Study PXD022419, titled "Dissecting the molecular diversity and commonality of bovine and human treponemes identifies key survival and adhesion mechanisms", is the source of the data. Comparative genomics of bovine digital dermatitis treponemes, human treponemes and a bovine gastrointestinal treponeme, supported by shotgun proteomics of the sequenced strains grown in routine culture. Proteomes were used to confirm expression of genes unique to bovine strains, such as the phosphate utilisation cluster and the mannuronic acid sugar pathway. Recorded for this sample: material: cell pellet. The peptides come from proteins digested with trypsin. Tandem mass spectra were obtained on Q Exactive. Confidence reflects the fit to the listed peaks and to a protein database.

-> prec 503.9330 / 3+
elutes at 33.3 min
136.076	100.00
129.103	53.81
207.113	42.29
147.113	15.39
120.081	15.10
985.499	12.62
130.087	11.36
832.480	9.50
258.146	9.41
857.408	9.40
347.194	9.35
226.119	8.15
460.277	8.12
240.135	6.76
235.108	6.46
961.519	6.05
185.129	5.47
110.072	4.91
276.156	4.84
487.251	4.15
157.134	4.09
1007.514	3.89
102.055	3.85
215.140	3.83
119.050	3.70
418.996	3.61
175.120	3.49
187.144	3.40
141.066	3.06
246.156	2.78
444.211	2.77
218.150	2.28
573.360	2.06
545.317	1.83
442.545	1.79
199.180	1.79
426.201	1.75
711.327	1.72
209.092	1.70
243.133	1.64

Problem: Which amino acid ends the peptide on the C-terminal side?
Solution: Lysine, symbol K.

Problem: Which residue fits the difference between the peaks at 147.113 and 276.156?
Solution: The residue mass of glutamate (E) is 129.043, which matches the gap of 129.043.

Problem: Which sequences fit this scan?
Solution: AYADKEGTTLLAEK (confidence 0.99)

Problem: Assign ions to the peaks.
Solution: 102.06 [imm(E)]; 129.10 [y1-H2O]; 130.09 [y1-NH3]; 136.08 [imm(Y)]; 147.11 [y1]; 157.13 [int. LA-CO]; 185.13 [int. LA]; 187.14 [int. TL-CO]; 207.11 [a2]; 215.14 [int. TL]; 235.11 [b2]; 258.15 [y2-H2O]; 276.16 [y2]; 347.19 [y3]; 444.21 [int. ADKE]; 460.28 [y4]; 545.32 [y10^2]; 573.36 [y5]; 832.48 [y8]; 961.52 [y9]